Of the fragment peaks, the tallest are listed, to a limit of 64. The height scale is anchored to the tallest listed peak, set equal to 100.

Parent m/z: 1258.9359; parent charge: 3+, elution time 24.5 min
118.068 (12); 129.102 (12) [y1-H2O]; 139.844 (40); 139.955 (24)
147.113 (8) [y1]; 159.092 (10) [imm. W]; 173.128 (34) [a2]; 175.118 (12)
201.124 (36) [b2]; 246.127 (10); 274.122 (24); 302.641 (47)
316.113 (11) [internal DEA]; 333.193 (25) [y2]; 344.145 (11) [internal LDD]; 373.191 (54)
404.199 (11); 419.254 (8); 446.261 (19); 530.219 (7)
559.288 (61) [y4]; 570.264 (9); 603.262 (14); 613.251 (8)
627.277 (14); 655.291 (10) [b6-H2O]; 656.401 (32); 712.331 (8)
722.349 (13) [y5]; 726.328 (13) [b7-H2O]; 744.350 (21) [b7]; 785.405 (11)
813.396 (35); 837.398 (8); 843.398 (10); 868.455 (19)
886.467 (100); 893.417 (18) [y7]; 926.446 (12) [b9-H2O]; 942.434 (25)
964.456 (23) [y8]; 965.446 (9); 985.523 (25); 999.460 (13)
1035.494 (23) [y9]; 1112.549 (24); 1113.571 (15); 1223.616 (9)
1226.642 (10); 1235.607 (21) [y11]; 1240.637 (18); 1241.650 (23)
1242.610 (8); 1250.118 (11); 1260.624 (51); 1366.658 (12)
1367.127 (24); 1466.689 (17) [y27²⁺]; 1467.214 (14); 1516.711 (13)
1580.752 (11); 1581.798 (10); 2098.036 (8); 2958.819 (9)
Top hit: SLLDDEAVTVGGTNHSHATKDLYDSIAAGNYPEWK - 0.90
PTMs: none
Error: +1.3 ppm
Matched intensity: 30%
Cleavages seen: 11 of 34

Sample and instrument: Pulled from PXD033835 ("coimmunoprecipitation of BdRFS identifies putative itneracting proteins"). Sample origin: Brachypodium distachyon. The sample: material: leaf; health: healthy; extract: co-immunoprecipitation eluate, in-gel trypsin digest. enzyme=trypsin. Instrument and fragmentation method: Q Exactive HF, HCD.